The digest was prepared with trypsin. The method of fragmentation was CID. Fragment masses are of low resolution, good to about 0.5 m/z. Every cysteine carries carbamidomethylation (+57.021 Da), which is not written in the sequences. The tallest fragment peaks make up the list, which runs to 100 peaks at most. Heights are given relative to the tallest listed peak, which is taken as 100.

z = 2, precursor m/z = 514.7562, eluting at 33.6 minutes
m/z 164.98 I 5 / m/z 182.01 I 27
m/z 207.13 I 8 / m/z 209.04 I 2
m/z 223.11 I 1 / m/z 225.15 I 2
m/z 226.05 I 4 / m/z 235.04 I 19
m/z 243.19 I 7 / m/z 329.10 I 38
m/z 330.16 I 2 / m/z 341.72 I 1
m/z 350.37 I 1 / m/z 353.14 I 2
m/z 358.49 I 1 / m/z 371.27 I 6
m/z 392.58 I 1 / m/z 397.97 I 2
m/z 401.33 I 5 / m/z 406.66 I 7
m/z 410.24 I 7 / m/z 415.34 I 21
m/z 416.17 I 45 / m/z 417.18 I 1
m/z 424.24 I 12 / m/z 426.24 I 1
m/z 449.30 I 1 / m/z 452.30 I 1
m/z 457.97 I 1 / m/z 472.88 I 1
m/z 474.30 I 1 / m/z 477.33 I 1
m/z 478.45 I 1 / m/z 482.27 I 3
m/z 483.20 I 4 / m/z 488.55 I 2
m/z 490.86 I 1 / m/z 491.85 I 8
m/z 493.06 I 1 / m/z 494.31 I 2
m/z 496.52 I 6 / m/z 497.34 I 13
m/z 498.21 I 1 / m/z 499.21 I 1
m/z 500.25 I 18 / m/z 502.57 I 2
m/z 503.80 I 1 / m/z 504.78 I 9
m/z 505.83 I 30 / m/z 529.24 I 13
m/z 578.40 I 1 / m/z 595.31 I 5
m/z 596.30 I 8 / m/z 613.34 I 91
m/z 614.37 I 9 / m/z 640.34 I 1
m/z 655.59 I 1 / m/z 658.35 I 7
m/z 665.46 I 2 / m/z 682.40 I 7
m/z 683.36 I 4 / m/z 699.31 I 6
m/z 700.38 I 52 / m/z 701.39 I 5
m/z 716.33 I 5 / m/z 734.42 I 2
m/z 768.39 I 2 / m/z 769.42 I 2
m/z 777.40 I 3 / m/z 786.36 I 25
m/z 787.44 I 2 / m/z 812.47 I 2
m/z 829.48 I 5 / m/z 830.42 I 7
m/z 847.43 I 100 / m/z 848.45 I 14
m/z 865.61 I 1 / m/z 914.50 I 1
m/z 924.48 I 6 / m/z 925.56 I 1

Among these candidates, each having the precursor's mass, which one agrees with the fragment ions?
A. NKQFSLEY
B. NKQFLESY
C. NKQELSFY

The answer is C.

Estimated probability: 0.99
Peaks accounted for:
- 182.01: y1
- 329.10: y2
- 416.17: y3
- 529.24: y4
- 658.35: y5
- 786.36: y6
- 243.19: b2
- 371.27: b3
- 500.25: b4
- 613.34: b5
- 700.38: b6
- 847.43: b7
- 424.24: b7(2+)
- 225.15: b2-H2O
- 226.05: b2-NH3
- 353.14: b3-H2O
- 482.27: b4-H2O
- 483.20: b4-NH3
- 595.31: b5-H2O
- 596.30: b5-NH3
- 682.40: b6-H2O
- 829.48: b7-H2O
- 830.42: b7-NH3
- 415.34: b7-H2O(2+)
- 505.83: prec-H2O(2+)
- 417.18: y3 iso1
- 614.37: b5 iso1
- 701.39: b6 iso1
- 787.44: y6 iso1
- 848.45: b7 iso1